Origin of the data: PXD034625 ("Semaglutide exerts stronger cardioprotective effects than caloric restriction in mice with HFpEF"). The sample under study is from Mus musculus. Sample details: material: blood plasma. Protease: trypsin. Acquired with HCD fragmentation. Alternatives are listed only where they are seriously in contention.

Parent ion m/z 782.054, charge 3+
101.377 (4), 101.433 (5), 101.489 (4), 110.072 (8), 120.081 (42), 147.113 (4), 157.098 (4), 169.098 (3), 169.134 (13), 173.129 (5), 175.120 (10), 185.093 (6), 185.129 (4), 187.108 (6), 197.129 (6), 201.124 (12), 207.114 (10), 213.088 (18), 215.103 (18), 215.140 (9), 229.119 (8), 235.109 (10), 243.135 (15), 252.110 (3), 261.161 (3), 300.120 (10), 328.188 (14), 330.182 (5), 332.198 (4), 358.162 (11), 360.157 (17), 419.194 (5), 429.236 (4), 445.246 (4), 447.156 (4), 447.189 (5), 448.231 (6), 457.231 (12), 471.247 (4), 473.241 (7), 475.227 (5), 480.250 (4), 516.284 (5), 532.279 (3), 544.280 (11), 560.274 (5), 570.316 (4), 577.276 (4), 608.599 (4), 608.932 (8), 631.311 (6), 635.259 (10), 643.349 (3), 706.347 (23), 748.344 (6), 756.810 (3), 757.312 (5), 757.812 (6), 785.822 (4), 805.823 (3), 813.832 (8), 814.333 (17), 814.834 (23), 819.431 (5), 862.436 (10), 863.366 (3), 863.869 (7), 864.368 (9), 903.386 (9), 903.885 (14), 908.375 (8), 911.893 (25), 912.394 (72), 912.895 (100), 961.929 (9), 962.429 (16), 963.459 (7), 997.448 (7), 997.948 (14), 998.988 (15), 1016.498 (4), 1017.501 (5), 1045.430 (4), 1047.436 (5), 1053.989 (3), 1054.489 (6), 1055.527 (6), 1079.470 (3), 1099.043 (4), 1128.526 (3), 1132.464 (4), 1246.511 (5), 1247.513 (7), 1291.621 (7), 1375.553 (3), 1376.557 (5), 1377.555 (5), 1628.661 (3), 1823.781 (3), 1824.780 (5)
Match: FSIASDYRLEEDVLPEM[+31.9898]GIK (confidence 0.75)
Observed mass: 2343.140 Da
Fragment annotation: 147.113 [y1]; 480.250 [y4]; 706.347 [y6]; 819.431 [y7]; 1291.621 [y11]; 862.436 [y14++]; 963.459 [y16++]; 998.988 [y17++]; 1055.527 [y18++]; 1099.043 [y19++]; 235.109 [b2]; 1016.498 [y9-NH3]; 330.182 [b3-H2O]; 207.114 [a2]; 120.081 [F immonium]; 1017.501 [y9-NH3 isotope]